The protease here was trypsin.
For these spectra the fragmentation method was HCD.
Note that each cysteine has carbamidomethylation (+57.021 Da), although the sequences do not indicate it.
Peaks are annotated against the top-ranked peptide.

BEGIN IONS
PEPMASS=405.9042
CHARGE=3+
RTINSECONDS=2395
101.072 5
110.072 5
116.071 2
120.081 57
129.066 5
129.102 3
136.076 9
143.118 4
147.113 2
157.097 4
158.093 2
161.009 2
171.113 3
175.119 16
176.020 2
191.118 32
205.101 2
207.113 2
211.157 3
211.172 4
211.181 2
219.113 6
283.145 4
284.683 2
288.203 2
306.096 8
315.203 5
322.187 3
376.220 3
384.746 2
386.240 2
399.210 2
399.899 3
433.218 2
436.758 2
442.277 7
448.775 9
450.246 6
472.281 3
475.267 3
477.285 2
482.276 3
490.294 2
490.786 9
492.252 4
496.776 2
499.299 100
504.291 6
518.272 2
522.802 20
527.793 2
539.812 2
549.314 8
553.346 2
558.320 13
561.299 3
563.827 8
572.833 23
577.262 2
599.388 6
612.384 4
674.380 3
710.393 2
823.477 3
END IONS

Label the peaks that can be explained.
101.072 = imm(Q) | 120.081 = imm(F) | 158.093 = y1-NH3 | 175.119 = y1 | 191.118 = a2 | 219.113 = b2 | 288.203 = y2 | 384.746 = y6(2+) | 399.210 = b7-H2O(2+) | 399.899 = precursor-H2O(3+) | 448.775 = y7(2+) | 490.294 = y8-H2O(2+) | 490.786 = y8-NH3(2+) | 499.299 = y8(2+) | 563.827 = y9-H2O(2+) | 572.833 = y9(2+) | 612.384 = y5

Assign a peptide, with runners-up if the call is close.
AFTQRPNLIR [85%]

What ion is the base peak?
At m/z 499.299: y8(2+), corresponding to the last 8 residues (TQRPNLIR), charge 2+.